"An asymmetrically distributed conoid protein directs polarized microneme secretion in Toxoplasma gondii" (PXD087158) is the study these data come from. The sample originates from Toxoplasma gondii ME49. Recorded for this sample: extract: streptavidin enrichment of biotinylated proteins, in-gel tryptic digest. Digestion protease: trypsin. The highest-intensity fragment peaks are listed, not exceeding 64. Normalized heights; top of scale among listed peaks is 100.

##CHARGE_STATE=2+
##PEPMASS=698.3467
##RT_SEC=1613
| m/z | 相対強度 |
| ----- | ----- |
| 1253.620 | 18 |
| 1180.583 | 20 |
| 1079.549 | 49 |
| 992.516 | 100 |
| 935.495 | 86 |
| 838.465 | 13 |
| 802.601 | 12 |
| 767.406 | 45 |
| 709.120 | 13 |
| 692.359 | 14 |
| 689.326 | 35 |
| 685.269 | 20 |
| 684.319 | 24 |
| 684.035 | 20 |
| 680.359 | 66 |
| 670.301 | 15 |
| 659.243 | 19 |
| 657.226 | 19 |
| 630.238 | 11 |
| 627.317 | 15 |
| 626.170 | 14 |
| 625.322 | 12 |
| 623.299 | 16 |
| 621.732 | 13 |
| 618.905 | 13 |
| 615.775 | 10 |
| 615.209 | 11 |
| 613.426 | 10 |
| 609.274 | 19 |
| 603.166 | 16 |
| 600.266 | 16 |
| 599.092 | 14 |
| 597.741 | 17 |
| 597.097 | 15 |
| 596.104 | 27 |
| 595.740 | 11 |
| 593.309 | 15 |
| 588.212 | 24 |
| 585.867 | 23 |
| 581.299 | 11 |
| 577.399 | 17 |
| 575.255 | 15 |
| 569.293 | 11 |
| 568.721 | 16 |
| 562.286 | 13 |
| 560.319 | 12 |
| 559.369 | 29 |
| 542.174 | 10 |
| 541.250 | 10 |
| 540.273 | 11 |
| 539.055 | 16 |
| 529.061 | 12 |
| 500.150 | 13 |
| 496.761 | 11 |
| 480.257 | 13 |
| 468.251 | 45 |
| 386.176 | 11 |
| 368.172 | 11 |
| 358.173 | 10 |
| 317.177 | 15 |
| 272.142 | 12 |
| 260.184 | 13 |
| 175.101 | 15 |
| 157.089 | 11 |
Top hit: AASSSGPASSLYAAR
Assignment confidence: high
Other possibilities: none close
PTMs: none | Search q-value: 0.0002 | Taxon: Toxoplasma gondii | Residues whose order the peaks leave open: P7-A8, S9-L11, Y12-R15
Identified fragments: 468.251 [y9++] | 480.257 [y4] | 496.761 [y10++] | 540.273 [y11++] | 627.317 [y13++] | 767.406 [y7] | 935.495 [y9] | 992.516 [y10] | 1079.549 [y11] | 1253.620 [y13]